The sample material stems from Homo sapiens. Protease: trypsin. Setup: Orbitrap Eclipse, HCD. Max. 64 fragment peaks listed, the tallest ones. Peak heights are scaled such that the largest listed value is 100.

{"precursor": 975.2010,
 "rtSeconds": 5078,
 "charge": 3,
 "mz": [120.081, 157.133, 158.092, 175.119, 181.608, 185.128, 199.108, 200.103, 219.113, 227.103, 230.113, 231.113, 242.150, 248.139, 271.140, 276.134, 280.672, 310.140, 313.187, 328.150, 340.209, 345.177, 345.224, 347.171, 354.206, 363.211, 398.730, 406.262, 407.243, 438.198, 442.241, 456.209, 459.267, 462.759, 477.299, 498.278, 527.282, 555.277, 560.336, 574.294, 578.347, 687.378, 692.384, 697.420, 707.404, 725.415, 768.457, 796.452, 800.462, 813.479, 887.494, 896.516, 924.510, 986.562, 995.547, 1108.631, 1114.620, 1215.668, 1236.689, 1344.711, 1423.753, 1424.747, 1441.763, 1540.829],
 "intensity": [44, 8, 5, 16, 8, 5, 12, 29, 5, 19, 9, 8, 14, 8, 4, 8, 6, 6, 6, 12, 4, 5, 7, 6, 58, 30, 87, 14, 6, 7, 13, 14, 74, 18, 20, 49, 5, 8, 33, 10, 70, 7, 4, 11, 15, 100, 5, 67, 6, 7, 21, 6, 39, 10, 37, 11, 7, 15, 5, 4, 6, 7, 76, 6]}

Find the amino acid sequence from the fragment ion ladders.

The precursor, m/z 975.2010 with charge state 3+, has neutral mass 2922.581 Da.

y series, read from the C-terminus, beginning at water plus a proton (19.018):
y1 175.119: +156.101 = R
y3 345.224: +170.105 = possibly A + V, or G + L/I (order not shown)
y4 459.267: +114.043 = N
y5 574.294: +115.027 = D
y6 687.378: +113.084 = L/I
y7 800.462: +113.084 = L/I
y8 887.494: +87.032 = S
y9 986.562: +99.068 = V
y10 1114.620: +128.058 = Q
y11 1215.668: +101.048 = T
y12 1344.711: +129.043 = E
y13 1441.763: +97.052 = P
y14 1540.829: +99.066 = V
Step from the final y ion to the whole peptide (MH+): 1382.76 = a gap (residues unknown)

b series read N-terminus first; origin at a proton (1.007):
b1 406.262: +405.255 = T with the terminal +304.21
b2 477.299: +71.037 = A
b3 578.347: +101.048 = T
b4 725.415: +147.068 = F
b5 796.452: +71.037 = A
b6 924.510: +128.058 = Q
b7 995.547: +71.037 = A
b8 1108.631: +113.084 = L/I
b9 1236.689: +128.058 = Q

Across the two ladders, b 1236.689 to the complement of y 1540.829: 147.08 = F

Result: (+304.21)-TATFAQALQFVPETQVSLLDN(170.105 Da)R, incomplete where a mass is shown. L = Leu or Ile.

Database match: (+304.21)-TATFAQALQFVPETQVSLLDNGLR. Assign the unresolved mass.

The gap of 170.105 is GL, calculated 170.106.
Total: 2922.578 Da calculated, 2922.581 Da from the precursor.

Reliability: 99%
Peak identities: imm. F at 120.081, int(AL-28) at 157.133, y1-17 at 158.092, y1 at 175.119, int(AL) at 185.128, int(PE-28) at 199.108, int(AQ) at 200.103, int(FA) at 219.113, int(PE) at 227.103, int(TQ) at 230.113, int(LQ) at 242.150, int(QF-28) at 248.139, int(AQA) at 271.140, int(QF) at 276.134, int(PET-18) at 310.140, int(QAL) at 313.187, int(PET) at 328.150, y3 at 345.224, int(FAQ) at 347.171, b1 at 406.262, y4-17 at 442.241, int(PETQ) at 456.209, y4 at 459.267, b2 at 477.299, int(PETQV) at 555.277, b3-18 at 560.336, y5 at 574.294, b3 at 578.347, y6 at 687.378, a4 at 697.420, b4-18 at 707.404, b4 at 725.415, a5 at 768.457, b5 at 796.452, y7 at 800.462, y8 at 887.494, a6 at 896.516, b6 at 924.510, y9 at 986.562, b7 at 995.547, b8 at 1108.631, y10 at 1114.620, y11 at 1215.668, b9 at 1236.689, y12 at 1344.711, y13-18 at 1423.753, y13-17 at 1424.747, y13 at 1441.763, y14 at 1540.829